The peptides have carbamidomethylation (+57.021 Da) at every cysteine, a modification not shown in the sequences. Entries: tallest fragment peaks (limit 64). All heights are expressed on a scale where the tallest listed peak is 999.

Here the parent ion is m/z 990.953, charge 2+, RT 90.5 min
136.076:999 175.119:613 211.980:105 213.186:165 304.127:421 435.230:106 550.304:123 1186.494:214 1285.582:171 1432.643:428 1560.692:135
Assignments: 175.119: y1 +R, 550.304: y4 +LFD, 1186.494: y9, 1285.582: y10 +V, 1432.643: y11 +F, 1560.692: y12 +Q, 304.127: b3-H2O, 136.076: immonium Y
Candidate: GTYVQFVDQDDYLFDR
Estimated probability: 90%
Modified residues: none
Molecular formula: C90H125N21O30
Intensity explained: 89%
Bond coverage: 6 of 15
Precursor neutral mass: 1979.891 Da
Order not fixed by the main ion series: G1-V4, D8-Y12, L13-D15

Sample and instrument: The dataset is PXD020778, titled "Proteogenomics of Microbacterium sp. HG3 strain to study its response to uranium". Species: Microbacterium sp. Recorded for this sample: strain: HG3. The proteins underwent trypsin digestion. Spectrometer: Q Exactive HF.